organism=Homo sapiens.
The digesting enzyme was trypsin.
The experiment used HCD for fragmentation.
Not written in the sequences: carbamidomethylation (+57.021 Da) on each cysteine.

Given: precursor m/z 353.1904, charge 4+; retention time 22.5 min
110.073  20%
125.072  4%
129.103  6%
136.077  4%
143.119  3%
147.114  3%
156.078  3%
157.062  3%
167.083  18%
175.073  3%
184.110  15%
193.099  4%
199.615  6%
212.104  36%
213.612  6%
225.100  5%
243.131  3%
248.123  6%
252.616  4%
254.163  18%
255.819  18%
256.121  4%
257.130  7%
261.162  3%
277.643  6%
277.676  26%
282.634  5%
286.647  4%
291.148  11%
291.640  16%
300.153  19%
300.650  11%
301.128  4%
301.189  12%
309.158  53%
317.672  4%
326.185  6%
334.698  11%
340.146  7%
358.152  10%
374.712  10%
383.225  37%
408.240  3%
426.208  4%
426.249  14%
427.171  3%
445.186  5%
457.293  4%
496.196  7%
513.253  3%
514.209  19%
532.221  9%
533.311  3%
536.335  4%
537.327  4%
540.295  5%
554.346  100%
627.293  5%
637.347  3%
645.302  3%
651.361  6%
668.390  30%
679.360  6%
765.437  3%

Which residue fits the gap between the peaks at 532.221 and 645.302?
The residue mass of leucine or isoleucine (L/I) is 113.084, which matches the gap of 113.081.

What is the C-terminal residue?
Lysine (K).

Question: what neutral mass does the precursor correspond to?
Using (m/z − 1.00728) × 4, the mass is 1408.732 Da.

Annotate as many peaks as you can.
y1 +K 147.114
y3 +PG 301.189
y4 +R 457.293
y5 +P 554.346
y5^2 277.676
y6 +N 668.390
y6^2 334.698
y7 +P 765.437
y7^2 383.225
y7^3 255.819
b3 +GYH 358.152
b4 +S 445.186
b5 +S 532.221
b6 +L 645.302
y1-18 129.103
y6-17 651.361
y6-17^2 326.185
y7-17^2 374.712
b3-18 340.146
b4-18 427.171
b5-18 514.209
b6-18 627.293
a2 193.099
int(SS-18) 157.062
int(SS) 175.073
int(PN-28) 184.110
int(PN) 212.104
int(HS) 225.100
int(PR) 254.163
int(PNP) 309.158
int(PRPG) 408.240
Imm-H 110.073
Imm-Y 136.077

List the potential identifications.
#1 GYHSSLPNPRPGK	very strong

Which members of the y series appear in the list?
y1, y3, y4, y5, y6 and y7.